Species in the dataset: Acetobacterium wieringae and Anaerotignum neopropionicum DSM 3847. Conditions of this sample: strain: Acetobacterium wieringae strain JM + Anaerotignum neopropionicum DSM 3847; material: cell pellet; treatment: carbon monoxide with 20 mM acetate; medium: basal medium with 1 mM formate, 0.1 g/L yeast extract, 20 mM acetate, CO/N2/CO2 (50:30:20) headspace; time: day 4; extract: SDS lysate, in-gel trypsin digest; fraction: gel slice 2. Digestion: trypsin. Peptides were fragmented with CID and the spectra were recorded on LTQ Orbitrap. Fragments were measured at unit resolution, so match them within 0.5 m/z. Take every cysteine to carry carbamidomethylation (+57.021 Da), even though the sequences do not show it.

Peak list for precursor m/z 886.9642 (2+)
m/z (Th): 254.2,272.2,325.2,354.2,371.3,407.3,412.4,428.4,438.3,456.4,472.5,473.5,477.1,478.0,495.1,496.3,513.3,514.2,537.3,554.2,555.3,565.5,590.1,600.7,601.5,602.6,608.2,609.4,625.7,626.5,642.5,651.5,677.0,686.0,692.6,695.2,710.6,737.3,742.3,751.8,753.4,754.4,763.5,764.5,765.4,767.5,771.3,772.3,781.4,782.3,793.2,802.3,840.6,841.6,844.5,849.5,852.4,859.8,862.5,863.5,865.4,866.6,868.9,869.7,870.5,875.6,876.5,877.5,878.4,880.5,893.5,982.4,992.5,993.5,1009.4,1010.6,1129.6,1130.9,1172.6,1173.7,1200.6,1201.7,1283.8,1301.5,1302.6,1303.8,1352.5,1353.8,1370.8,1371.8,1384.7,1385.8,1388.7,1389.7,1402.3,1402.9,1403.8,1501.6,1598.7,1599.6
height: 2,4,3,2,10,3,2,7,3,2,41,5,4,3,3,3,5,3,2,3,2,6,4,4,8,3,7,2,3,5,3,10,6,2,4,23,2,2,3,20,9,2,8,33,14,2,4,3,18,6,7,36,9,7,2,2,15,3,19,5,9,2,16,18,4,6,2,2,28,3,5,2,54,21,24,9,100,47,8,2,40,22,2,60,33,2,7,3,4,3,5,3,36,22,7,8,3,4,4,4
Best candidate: GITISTAHVEYETPVR, 0.99
Mods: none | Theoretical neutral mass: 1771.9105 Da | Precursor mass error: +1.9 ppm | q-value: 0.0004 | Protein: Elongation factor Tu (tuf, A0A136WDQ3) | Location: 61-76 | Species: Anaerotignum neopropionicum | Neutral mass: 1771.914 Da | Stretches of unproven order: G1-I2, S5-T6, E12-T13, P14-V15
Peaks accounted for:
ion	m/z
y9	1129.6
y11 or b12	1301.5
y8	992.5
y4 or b5	472.5
y10	1200.6
y14²⁺	802.3
y12	1388.7
y6	764.5
b10	1009.4
y12²⁺	695.2
y10 M+1	1201.7
y12 M+1	1389.7
y8 M+1	993.5
y13²⁺	751.8
b9-H2O	862.5
b8	781.4
a9	852.4
y6 M+1	765.4
y11²⁺ or b12²⁺	651.5
y3	371.3
b10 M+1	1010.6
a8	753.4
b13	1402.9
b8-H2O	763.5
b11	1172.6
b8 M+1	782.3
b7-H2O	626.5
b9-H2O M+1	863.5
y7	893.5
b13-H2O	1384.7
b15 M+1	1599.6
b15	1598.7
y12-H2O	1370.8
b3	272.2
b9	880.5
b13 M+1	1403.8
b13-H2O M+1	1385.8
b11 M+1	1173.7
y3-NH3	354.2
b3-H2O	254.2